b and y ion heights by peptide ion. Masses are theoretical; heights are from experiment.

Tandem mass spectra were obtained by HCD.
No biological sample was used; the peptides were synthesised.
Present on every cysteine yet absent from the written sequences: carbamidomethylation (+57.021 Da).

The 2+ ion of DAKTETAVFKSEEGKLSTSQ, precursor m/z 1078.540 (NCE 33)
147.076 = 929 (y(1)+); 187.071 = 250 (b(2)+)
234.108 = 999 (y(2)+); 315.166 = 779 (b(3)+)
335.156 = 190 (y(3)+); 416.214 = 799 (b(4)+)
422.188 = 120 (y(4)+); 535.272 = 130 (y(5)+)
545.257 = 450 (b(5)+); 646.304 = 370 (b(6)+)
663.367 = 260 (y(6)+); 717.341 = 330 (b(7)+)
720.389 = 539 (y(7)+); 806.415 = 430 (y(15)++)
816.410 = 260 (b(8)+); 867.949 = 150 (b(16)++)
963.478 = 220 (b(9)+); 1065.506 = 300 (y(10)+)

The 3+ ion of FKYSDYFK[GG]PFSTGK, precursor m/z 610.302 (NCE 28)
147.113 = 30 (y(1)+); 204.134 = 20 (y(2)+)
276.171 = 80 (b(2)+); 305.182 = 40 (y(3)+)
318.671 = 180 (y(6)++); 392.214 = 80 (y(4)+)
439.234 = 30 (b(3)+); 439.740 = 100 (y(7)++)
513.274 = 50 (y(8)++); 526.266 = 20 (b(4)+)
539.282 = 80 (y(5)+); 594.806 = 50 (y(9)++)
597.285 = 130 (b(8)++); 636.335 = 999 (y(6)+)
641.293 = 60 (b(5)+); 695.836 = 20 (y(11)++)
777.367 = 100 (y(12)++); 804.356 = 90 (b(6)+)
841.415 = 40 (y(13)++); 878.473 = 120 (y(7)+)
951.425 = 110 (b(7)+); 1025.542 = 40 (y(8)+)
1193.563 = 40 (b(8)+); 1303.632 = 10 (y(10)+)

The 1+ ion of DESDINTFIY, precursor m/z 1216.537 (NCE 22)
245.077 = 10 (b(2)+); 295.165 = 10 (y(2)+)
332.109 = 10 (b(3)+); 442.234 = 20 (y(3)+)
447.136 = 110 (b(4)+); 543.281 = 20 (y(4)+)
560.220 = 170 (b(5)+); 657.324 = 140 (y(5)+)
674.263 = 170 (b(6)+); 770.408 = 30 (y(6)+)
775.310 = 470 (b(7)+); 922.379 = 999 (b(8)+)
972.467 = 50 (y(8)+); 1035.463 = 909 (b(9)+)

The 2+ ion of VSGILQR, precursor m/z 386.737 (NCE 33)
175.119 = 480 (y(1)+); 187.108 = 140 (b(2)+)
244.129 = 40 (b(3)+); 303.178 = 70 (y(2)+)
357.213 = 10 (b(4)+); 416.262 = 280 (y(3)+)
529.346 = 60 (y(4)+); 586.367 = 629 (y(5)+)
673.399 = 999 (y(6)+)